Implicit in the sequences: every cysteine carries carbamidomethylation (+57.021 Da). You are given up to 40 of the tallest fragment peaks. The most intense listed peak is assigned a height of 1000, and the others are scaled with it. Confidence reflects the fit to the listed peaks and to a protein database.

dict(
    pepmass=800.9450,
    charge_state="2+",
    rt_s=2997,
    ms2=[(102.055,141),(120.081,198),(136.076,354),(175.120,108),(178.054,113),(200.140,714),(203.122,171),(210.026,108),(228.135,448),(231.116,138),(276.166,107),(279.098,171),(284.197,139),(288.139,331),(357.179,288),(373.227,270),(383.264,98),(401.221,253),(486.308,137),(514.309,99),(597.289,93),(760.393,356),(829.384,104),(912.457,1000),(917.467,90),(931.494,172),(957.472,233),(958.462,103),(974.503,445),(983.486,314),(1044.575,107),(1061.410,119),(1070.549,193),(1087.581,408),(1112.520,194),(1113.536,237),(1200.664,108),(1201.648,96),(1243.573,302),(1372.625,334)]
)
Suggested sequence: MVGLIIGR[Deamidated]GGEQITR
Confidence: probable
PTMs: citrullination on R8; Elemental formula: C68H121N21O21S; Precursor error: -0.8 ppm; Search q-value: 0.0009; Order not shown by the fragments: M1-V2, G9-I13
Assignments: 102.055 -> immonium E, 175.120 -> y1, 203.122 -> a2, 231.116 -> b2, 276.166 -> y2, 284.197 -> internal GLI, 288.139 -> b3, 373.227 -> a4, 383.264 -> internal VGLI, 401.221 -> b4, 486.308 -> a5, 514.309 -> b5, 760.393 -> y7, 917.467 -> y8, 957.472 -> y9-NH3, 974.503 -> y9, 1070.549 -> y10-NH3, 1087.581 -> y10, 1200.664 -> y11

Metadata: Protein digestion was performed with trypsin. Instrument: Q Exactive (fragmentation by HCD).